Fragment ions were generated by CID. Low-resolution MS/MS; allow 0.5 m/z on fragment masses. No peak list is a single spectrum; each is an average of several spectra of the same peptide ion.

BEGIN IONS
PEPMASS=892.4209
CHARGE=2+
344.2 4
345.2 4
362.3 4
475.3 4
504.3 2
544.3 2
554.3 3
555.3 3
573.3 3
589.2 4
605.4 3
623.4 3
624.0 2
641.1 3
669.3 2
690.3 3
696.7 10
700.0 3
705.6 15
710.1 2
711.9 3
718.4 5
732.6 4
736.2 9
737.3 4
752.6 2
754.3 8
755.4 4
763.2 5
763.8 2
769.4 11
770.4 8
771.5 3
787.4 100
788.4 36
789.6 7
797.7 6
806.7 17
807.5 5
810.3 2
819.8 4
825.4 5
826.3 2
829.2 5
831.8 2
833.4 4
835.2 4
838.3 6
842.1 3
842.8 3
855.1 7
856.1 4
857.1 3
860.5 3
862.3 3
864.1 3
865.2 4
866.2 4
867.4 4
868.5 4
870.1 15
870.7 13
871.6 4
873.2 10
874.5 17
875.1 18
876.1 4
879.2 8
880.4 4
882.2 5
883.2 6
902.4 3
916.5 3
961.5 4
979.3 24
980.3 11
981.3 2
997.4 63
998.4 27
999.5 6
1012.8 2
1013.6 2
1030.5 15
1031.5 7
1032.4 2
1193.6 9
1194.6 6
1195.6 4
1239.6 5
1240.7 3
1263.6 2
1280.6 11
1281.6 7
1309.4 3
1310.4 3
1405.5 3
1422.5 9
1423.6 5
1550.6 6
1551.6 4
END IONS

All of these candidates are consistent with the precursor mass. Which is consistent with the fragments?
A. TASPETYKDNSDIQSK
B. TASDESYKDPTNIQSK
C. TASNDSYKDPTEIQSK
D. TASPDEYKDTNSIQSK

Option: B; peptide: TASDESYKDPTNIQSK.

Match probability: 99%
Identified fragments:
* 344.2 = y3-H2O
* 345.2 = y3-NH3
* 362.3 = y3
* 475.3 = y4
* 504.3 = b5
* 690.3 = y6
* 705.6 = y12++
* 736.2 = b7-H2O
* 737.3 = b7-H2O 13C
* 754.3 = b7
* 755.4 = b7 13C
* 769.4 = y7-H2O
* 787.4 = y7
* 788.4 = y7 13C
* 806.7 = y14++
* 902.4 = y8
* 979.3 = b9-H2O
* 980.3 = b9-H2O 13C
* 997.4 = b9
* 998.4 = b9 13C
* 1030.5 = y9
* 1031.5 = y9 13C
* 1193.6 = y10
* 1194.6 = y10 13C
* 1263.6 = y11-NH3
* 1280.6 = y11
* 1405.5 = b13-NH3
* 1422.5 = b13
* 1423.6 = b13 13C
* 1550.6 = b14
* 1551.6 = b14 13C